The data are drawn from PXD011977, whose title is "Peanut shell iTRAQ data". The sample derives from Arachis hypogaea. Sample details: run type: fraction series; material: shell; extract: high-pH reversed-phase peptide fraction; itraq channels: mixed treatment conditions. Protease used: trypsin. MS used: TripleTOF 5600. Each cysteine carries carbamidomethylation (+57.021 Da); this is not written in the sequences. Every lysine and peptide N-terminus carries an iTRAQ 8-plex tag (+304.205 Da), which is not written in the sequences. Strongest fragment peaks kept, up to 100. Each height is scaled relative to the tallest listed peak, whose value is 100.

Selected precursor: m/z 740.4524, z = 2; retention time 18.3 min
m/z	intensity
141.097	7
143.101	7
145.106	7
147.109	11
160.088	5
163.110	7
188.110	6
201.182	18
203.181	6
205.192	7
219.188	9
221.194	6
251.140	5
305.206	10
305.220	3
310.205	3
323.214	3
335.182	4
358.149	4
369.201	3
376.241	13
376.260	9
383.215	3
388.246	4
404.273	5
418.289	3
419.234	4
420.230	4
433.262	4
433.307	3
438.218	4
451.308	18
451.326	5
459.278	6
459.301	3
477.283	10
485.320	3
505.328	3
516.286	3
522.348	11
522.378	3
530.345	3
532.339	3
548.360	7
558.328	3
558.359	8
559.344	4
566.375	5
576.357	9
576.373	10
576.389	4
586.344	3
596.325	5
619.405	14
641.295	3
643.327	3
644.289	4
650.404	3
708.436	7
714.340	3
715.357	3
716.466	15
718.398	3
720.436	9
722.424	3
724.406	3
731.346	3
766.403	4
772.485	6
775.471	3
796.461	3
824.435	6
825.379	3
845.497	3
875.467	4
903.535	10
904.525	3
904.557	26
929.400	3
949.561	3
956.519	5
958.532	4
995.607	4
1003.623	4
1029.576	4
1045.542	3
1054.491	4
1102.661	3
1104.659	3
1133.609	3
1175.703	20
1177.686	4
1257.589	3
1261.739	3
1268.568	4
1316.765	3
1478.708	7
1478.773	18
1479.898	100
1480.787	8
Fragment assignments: 433.307 y1-H2O+, 451.326 y1+, 459.278 b2-H2O+, 505.328 y2-NH3+, 522.348 y2+, 548.360 a3+, 558.359 b3-H2O+, 576.373 b3+, 708.436 y3+, 772.485 b5+, 904.557 y5+, 1003.623 y6+, 1104.659 y7+
Leading candidate: ATVPVWAK, high
Mass error: -11.4 ppm
Explained intensity: 15%
Cleavages seen: 6 of 7
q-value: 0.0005